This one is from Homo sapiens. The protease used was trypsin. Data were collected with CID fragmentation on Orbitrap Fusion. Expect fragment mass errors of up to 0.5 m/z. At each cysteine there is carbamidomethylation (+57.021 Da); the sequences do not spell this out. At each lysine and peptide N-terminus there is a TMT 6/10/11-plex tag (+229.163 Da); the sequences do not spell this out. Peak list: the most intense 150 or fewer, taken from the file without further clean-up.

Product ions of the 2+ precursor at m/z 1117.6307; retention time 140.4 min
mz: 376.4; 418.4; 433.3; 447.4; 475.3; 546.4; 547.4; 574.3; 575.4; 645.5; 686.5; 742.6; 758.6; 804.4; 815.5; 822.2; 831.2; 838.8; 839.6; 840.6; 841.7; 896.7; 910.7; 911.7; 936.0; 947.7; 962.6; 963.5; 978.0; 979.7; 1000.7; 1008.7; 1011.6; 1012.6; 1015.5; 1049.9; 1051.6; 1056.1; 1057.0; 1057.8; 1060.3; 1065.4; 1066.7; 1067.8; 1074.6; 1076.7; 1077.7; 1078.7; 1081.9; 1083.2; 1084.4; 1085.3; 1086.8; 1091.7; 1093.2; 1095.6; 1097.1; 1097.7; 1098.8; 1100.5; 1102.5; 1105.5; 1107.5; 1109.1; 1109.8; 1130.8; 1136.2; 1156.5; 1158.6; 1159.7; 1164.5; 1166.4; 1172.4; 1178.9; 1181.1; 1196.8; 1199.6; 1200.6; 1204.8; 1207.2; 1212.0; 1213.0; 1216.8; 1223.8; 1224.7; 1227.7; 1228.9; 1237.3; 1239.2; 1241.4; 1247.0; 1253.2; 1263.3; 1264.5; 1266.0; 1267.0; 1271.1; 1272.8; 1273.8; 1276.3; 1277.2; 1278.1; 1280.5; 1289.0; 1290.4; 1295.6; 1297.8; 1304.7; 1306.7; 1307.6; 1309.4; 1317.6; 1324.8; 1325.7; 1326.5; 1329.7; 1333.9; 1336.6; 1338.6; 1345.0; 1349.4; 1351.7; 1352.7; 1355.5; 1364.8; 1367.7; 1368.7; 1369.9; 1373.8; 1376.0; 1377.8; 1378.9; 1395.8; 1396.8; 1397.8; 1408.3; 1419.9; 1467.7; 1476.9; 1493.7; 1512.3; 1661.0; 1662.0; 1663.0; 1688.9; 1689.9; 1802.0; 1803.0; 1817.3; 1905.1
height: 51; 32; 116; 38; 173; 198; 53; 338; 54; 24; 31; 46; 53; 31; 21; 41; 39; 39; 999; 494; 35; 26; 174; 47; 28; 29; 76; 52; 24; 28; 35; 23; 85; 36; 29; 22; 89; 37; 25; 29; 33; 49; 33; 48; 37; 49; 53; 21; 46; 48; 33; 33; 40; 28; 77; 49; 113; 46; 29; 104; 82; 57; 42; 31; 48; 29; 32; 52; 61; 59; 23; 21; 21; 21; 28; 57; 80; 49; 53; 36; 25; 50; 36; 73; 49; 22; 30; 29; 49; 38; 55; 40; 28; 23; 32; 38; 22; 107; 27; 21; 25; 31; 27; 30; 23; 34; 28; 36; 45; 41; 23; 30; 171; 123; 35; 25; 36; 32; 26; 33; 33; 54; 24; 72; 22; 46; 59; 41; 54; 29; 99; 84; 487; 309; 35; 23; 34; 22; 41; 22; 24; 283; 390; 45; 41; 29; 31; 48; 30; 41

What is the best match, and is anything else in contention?
- TSGVPSGFNFTAPPVLGK	confident

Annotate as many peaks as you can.
y1+ 376.4, b2+ 418.4, y2+ 433.3, a3+ 447.4, b3+ 475.3, y3+ or a4+ 546.4, b4+ 574.3, b4+ M+1 575.4, y4+ 645.5, y5+ 742.6, b6+ 758.6, b7+ 815.5, y6+ 839.6, y6+ M+1 840.6, y7+ 910.7, y7+ M+1 911.7, b8+ 962.6, b8+ M+1 963.5, y8+ 1011.6, y8+ M+1 1012.6, b9+ 1076.7, b10+ 1223.8, b10+ M+1 1224.7, y10+ 1272.8, y10+ M+1 1273.8, b11-H2O+ 1306.7, b11+ 1324.8, b11+ M+1 1325.7, b12-H2O+ 1377.8, b12-H2O+ M+1 1378.9, b12+ 1395.8, b12+ M+1 1396.8, y11+ 1419.9, y12+ 1476.9, y14+ 1661.0, b15+ 1688.9, b15+ M+1 1689.9, b16+ 1802.0